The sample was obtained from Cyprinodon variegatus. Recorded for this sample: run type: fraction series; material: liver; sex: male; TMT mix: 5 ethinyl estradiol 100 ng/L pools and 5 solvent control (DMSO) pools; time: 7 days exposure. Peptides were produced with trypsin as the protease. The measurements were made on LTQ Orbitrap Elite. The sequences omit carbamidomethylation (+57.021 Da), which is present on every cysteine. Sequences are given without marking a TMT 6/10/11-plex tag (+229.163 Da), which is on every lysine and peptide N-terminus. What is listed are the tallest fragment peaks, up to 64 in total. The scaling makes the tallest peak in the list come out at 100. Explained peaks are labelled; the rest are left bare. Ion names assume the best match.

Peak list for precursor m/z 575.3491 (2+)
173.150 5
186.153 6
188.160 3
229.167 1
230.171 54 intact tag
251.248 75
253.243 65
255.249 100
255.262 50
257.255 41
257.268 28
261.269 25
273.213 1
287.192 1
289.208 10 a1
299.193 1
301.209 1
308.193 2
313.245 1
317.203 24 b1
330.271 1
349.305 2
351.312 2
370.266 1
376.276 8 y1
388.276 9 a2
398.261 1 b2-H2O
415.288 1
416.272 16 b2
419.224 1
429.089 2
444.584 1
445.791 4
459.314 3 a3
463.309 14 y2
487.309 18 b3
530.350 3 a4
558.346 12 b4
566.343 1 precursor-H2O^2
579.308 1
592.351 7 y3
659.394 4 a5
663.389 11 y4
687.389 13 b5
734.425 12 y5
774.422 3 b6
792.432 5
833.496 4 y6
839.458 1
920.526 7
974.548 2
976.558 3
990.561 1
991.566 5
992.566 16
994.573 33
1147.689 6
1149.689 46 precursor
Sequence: SVAAESK
Assignment confidence: 0.99
Modifications: only the fixed ones
Calculated mass: 1148.6807 Da
Precursor error: +2.6 ppm
Protein: Very long-chain specific acyl-CoA dehydrogenase, mitochondrial (A0A3Q2CGW1)
Protein's organism: Cyprinodon variegatus
Precursor neutral mass: 1148.684 Da
Order not fixed by the main ion series: none